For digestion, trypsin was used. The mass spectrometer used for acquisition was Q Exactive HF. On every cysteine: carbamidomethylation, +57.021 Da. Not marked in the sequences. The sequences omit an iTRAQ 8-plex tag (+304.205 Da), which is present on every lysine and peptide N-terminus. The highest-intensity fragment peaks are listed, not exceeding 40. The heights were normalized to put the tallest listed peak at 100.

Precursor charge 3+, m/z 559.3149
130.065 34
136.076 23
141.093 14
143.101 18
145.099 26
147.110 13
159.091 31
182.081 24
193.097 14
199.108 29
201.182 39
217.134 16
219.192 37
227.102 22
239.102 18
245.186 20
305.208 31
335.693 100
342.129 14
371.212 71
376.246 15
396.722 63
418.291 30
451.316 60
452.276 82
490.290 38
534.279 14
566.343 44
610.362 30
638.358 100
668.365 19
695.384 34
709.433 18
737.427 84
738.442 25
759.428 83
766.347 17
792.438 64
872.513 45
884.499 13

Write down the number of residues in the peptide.
8 residues in total.

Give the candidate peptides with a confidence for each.
1. FWVFPEDK [99%]

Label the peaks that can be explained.
159.091 imm. W, 199.108 int PE-CO, 227.102 int PE, 342.129 int PED, 396.722 y4++, 451.316 y1+, 452.276 b1+, 566.343 y2+, 610.362 a2+, 638.358 b2+, 695.384 y3+, 709.433 a3+, 737.427 b3+, 792.438 y4+, 884.499 b4+

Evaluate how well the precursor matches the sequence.
With a calculated m/z of 559.3150, the error comes to -0.1 ppm.

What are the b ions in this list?
b1, b2, b3 and b4.

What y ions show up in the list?
y1, y2, y3 and y4.

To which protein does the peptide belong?
Putative UBX domain-containing protein 6-like (C7M84_023767, A0A423U2V9), residues 241 to 248.